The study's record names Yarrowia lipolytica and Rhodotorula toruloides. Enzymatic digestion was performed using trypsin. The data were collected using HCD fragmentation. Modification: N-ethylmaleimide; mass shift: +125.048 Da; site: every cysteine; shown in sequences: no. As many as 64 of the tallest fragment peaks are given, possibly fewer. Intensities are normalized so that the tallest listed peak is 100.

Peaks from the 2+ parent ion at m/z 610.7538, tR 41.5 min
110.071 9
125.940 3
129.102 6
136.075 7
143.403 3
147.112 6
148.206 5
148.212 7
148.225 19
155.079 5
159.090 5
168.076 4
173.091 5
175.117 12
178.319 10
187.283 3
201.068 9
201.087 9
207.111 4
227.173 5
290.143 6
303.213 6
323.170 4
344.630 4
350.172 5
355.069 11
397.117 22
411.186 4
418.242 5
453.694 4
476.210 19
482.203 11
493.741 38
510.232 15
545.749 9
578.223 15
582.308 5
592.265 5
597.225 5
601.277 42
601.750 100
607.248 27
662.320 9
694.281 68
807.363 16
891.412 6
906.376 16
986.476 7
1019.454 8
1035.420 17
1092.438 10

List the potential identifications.
QGCISMGEDR (0.99)

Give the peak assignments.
{"175.117": "y1+", "290.143": "y2+", "476.210": "y4+", "607.248": "y5+", "694.281": "y6+", "807.363": "y7+", "1035.420": "y8+", "1092.438": "y9+", "168.076": "b2-H2O+", "397.117": "b3-NH3+", "597.225": "b5-NH3+", "601.750": "prec-H2O++"}